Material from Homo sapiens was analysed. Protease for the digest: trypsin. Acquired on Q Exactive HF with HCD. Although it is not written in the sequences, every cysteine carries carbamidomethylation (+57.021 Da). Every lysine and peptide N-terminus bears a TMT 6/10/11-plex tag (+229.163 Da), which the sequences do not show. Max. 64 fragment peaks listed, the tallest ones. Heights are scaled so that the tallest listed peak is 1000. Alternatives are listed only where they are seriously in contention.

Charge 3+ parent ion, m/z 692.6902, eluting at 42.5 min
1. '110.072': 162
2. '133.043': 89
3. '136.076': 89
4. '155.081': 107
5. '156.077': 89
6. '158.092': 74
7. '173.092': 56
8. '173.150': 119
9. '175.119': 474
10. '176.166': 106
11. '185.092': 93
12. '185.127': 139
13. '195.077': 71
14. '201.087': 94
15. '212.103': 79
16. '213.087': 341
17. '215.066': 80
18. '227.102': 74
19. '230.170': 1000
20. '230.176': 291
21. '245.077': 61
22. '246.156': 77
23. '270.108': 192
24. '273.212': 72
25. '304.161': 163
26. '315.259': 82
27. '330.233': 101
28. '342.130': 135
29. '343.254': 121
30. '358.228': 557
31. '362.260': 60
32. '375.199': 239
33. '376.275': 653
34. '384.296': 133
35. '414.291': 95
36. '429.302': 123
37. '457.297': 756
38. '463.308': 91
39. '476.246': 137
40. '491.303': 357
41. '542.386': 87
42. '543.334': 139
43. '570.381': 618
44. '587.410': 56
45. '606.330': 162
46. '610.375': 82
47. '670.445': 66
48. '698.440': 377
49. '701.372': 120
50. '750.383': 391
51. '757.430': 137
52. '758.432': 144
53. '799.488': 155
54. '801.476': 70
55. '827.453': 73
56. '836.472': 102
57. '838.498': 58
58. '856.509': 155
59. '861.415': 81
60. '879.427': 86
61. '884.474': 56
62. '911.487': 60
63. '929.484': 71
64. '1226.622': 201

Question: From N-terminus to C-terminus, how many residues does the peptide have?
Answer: 15 residues long.

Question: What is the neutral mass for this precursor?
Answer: 2075.049 Da = 3 × (m/z − 1.00728).

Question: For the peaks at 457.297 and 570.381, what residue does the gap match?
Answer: The step is 113.084; leucine or isoleucine (L/I) has residue mass 113.084 and matches it.

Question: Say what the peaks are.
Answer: 376.275 = y1+, 491.303 = y2+, 246.156 = y2++, 606.330 = y3+, 750.383 = y5+, 879.427 = y6+, 358.228 = b1+, 457.297 = b2+, 570.381 = b3+, 698.440 = b4+, 799.488 = b5+, 856.509 = b6+, 861.415 = y6-H2O+, 838.498 = b6-H2O+, 330.233 = a1+, 429.302 = a2+, 542.386 = a3+, 670.445 = a4+, 155.081 = int. GP, 185.092 = int. PD-CO, 213.087 = int. PD, 245.077 = int. DE, 270.108 = int. GPD, 342.130 = int. PDE, 230.170 = intact tag

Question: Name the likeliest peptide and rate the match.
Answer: QVIQTGPDEEGSDDK (prob. 99%)